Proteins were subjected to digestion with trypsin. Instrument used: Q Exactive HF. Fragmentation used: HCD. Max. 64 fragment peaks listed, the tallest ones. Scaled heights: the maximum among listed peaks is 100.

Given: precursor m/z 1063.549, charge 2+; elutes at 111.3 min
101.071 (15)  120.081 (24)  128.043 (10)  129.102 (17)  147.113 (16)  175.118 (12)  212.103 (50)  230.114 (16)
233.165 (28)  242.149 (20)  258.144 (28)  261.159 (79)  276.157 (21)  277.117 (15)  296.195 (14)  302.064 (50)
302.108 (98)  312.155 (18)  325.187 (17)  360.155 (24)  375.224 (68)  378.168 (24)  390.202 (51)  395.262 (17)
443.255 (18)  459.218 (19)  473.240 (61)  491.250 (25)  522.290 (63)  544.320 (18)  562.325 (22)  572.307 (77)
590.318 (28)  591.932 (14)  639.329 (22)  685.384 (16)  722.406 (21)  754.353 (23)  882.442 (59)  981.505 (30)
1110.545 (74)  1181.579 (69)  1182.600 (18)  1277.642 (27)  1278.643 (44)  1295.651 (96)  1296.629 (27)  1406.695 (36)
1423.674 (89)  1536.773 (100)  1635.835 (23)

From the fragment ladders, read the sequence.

The neutral mass is 2125.083 Da for the 2+ precursor at m/z 1063.549.

y-ion ladder, read starting at the C-terminus, from H2O plus a proton (19.018):
y1 147.113: +128.095 = K
y2 276.157: +129.044 = E
y3 375.224: +99.067 = V
y4 522.290: +147.066 = F
y6 722.406: +200.116 = a gap that fits L/I + S, or T + V (order open)
y7 882.442: +160.036 = C(+57.02)
y8 981.505: +99.063 = V
y9 1110.545: +129.040 = E
y10 1181.579: +71.034 = A
y12 1423.674: +242.095 = a gap that fits N + Q (order open)
y13 1536.773: +113.099 = L/I
y14 1635.835: +99.062 = V
From the final y ion to the whole peptide (MH+): 490.26 = an unread stretch

b ladder, starting at 1.007 for a proton, read from the N-terminus:
b2 261.159: +260.152 = a gap that fits F + L/I (order open)
b3 390.202: +129.043 = E
b4 491.250: +101.048 = T
b5 590.318: +99.068 = V

Partial sequence: {260.152}ETVL{242.095}AEVC[+57.0215]{200.116}FVEK. Mass does not tell L from I, so L stands for either.

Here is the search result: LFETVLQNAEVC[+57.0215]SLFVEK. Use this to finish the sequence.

- LF: calculated 260.152, observed 260.152
- QN: calculated 242.102, observed 242.095
- SL: calculated 200.116, observed 200.116
Its calculated mass is 2125.077 Da, and the precursor gives 2125.083.

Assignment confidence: 0.99
Labelled peaks:
ion	m/z
immonium Q	101.071
immonium F	120.081
y1-H2O	129.102
y1	147.113
a2	233.165
LQ internal	242.149
y2-H2O	258.144
b2	261.159
y2	276.157
FE internal	277.117
FET-H2O internal	360.155
y3	375.224
FET internal	378.168
b3	390.202
b4-H2O	473.240
b4	491.250
y4	522.290
a5	562.325
b5-H2O	572.307
b5	590.318
b6-H2O	685.384
y6	722.406
y7	882.442
y8	981.505
y9	1110.545
y10	1181.579
y12	1423.674
y13	1536.773
y14	1635.835